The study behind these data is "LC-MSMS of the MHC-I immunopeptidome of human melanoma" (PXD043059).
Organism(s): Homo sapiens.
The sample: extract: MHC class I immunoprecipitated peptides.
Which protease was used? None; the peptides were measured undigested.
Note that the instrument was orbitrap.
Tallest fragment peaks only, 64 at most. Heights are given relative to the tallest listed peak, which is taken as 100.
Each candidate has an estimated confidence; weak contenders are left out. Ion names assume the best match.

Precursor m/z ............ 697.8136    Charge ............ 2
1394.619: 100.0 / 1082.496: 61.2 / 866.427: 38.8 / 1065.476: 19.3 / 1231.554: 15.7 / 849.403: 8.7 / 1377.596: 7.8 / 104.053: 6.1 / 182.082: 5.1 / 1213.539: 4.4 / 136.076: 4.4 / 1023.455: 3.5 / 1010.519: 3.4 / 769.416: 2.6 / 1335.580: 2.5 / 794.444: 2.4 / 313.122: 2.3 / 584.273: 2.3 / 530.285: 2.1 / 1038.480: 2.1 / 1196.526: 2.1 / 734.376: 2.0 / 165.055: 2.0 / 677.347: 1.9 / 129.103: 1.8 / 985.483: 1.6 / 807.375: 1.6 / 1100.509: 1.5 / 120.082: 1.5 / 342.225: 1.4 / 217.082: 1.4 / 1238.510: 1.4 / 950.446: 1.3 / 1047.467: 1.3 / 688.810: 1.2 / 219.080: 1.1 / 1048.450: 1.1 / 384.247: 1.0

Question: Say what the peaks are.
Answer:
- precursor, 1394.619
- b9, 1082.496
- b7, 866.427
- b9-NH3, 1065.476
- b7-NH3, 849.403
- Imm-M, 104.053
- y1, 182.082
- b10, 1213.539
- Imm-Y, 136.076
- y2, 313.122
- b4-NH3, 530.285
- b10-NH3, 1196.526
- b6-NH3, 734.376
- b5-NH3, 677.347
- Imm-F, 120.082
- int(DT), 217.082
- y10, 1238.510
- b8-NH3, 950.446
- precursor-H2O²⁺, 688.810
- b3, 384.247

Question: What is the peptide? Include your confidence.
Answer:
#1 RARYFGDTDMY - 99%

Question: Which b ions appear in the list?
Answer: b3, b7, b9 and b10.